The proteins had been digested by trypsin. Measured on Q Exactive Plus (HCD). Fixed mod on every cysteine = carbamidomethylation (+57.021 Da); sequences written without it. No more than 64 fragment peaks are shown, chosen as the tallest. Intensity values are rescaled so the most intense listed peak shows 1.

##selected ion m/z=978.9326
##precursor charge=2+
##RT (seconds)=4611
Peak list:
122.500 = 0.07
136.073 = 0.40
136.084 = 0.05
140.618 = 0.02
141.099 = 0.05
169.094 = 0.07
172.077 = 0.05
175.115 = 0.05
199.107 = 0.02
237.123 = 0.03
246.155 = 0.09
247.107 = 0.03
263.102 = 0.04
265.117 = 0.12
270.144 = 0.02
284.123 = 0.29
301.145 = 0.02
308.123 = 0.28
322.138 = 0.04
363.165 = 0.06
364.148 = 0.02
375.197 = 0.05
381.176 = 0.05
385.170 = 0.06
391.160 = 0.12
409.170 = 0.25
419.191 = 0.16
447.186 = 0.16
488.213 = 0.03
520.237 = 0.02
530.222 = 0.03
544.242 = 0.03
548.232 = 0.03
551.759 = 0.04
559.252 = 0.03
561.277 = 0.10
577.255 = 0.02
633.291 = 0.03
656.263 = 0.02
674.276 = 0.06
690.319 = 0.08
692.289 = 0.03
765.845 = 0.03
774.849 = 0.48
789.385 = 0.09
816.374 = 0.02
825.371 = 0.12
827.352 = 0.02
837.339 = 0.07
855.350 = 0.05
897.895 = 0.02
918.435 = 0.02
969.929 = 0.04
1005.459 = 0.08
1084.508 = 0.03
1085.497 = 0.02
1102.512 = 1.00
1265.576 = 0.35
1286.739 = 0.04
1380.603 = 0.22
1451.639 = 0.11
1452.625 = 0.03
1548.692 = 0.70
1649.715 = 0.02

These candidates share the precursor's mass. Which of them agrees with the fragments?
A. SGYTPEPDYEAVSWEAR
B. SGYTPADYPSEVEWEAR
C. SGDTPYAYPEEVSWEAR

B fits best.

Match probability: 99%
Explained peaks: {"136.073": "imm. Y", "199.107": "int TP", "237.123": "int YT-CO", "246.155": "y2", "247.107": "int YT-H2O", "265.117": "int YT", "270.144": "int TPA", "284.123": "int PAD", "308.123": "b3", "322.138": "int GYT", "375.197": "y3", "381.176": "a4", "385.170": "int TPAD", "391.160": "b4-H2O", "409.170": "b4", "419.191": "int GYTP", "447.186": "int PADY", "488.213": "b5-H2O", "544.242": "int EVEW", "551.759": "y9^2", "559.252": "b6-H2O", "561.277": "y4", "577.255": "b6", "633.291": "y10^2", "674.276": "b7-H2O", "690.319": "y5", "692.289": "b7", "765.845": "y13-H2O^2", "774.849": "y13^2", "789.385": "y6", "816.374": "y14-H2O^2", "825.371": "y14^2", "827.352": "a8", "837.339": "b8-H2O", "855.350": "b8", "897.895": "y15-H2O^2", "918.435": "y7", "969.929": "precursor-H2O^2", "1005.459": "y8", "1084.508": "y9-H2O", "1102.512": "y9", "1265.576": "y10", "1380.603": "y11", "1451.639": "y12", "1548.692": "y13"}